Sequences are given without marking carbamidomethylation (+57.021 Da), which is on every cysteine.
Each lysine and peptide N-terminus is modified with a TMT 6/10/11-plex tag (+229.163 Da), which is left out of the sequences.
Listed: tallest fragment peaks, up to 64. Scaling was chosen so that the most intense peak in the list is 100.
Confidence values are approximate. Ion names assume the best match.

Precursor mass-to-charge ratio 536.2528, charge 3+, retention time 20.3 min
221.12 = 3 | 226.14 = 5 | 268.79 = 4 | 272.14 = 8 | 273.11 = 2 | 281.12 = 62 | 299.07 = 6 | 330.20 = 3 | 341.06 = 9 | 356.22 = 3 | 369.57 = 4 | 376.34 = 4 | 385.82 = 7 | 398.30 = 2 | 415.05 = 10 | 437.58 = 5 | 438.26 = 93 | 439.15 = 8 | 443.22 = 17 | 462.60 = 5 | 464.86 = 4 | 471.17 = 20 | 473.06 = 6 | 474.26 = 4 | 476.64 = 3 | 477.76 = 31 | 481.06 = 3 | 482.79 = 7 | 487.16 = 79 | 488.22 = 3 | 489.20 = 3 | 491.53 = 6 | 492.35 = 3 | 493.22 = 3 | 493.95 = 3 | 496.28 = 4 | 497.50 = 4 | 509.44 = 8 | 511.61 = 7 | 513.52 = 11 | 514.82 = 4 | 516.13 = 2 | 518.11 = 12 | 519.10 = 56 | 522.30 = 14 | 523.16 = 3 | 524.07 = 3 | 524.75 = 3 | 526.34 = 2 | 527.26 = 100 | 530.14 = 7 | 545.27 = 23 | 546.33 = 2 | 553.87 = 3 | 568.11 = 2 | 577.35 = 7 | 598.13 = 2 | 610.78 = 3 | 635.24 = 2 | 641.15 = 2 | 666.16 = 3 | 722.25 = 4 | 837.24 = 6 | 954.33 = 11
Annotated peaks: y2 +PR 272.14 | y5 +VPS(+79.97) 635.24 | y6 +S 722.25 | y7 +D 837.24 | b2 +PA 398.30 | b3 +M(+15.99) 545.27 | b6(2+) +PQD 443.22 | b7(2+) +S 487.16 | y3-H3PO4 341.06 | y4-H3PO4 438.26 | y4-H2O 518.11 | y4-NH3 519.10 | b7-H2O 954.33 | b7-H2O(2+) 477.76 | b8-H2O(2+) or b3-H2O 527.26 | b3+i 546.33
Top hit: PAM(+15.99)PQDSVPS(+79.97)PR
Posterior probability: 0.85
Close rivals: PAM(+15.99)PQDS(+79.97)VPSPR (0.10)
Localization is not certain.
Chemical formula: C62[13C]4H109N17[15N]O24PS
Precursor error: -3.7 ppm
Bonds covered: 6 of 11
From protein: ATP-citrate synthase (ACLY, P53396)
Position in protein: 472-483
Taxon: Homo sapiens

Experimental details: Derived from Homo sapiens. Recorded for this sample: strain: HEK293T; material: cells; extract: phosphopeptide enrichment (Fe-NTA); fraction: 3. Digestion of the proteins employed trypsin. The instrument in this experiment was Orbitrap Fusion Lumos; ions were fragmented by CID. Fragment m/z values are accurate only to about 0.5.